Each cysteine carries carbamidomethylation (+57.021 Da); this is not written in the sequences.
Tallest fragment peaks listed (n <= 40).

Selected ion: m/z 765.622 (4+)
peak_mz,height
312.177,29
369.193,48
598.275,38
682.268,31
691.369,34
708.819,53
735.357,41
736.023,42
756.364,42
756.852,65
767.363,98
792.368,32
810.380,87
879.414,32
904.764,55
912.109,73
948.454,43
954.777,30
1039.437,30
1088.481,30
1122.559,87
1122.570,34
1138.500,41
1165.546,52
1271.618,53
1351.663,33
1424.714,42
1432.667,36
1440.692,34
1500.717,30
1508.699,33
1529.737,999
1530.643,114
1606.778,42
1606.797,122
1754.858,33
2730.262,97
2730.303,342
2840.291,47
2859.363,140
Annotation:
2730.303	y28
2859.363	y29
1606.797	y16
767.363	b16-NH3++
2730.262	b29-H2O
810.380	y8
1165.546	b24-NH3++
369.193	y3
735.357	y23+++
1122.570	y11
1351.663	y13
792.368	y8-H2O
312.177	y2
Peptide call: SLEPSENVHGAGGAFPASQTPSKPASADGHR (good)
Molecular formula: C129H199N41O46 | Calculated monoisotopic mass: 3058.4493 Da | Share of listed intensity explained: 35% | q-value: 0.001 | Precursor neutral mass: 3058.459 Da

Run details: Species of origin: Mus musculus. Sample conditions: material: sperm from caudal epididymis; time: 8 weeks old; multiplexed genotypes: Tmem232 knockout and wild type. Proteolytic enzyme: trypsin. Instrument: timsTOF Pro. Processing: isotope clusters collapsed and converted to charge 1; other peaks left as measured.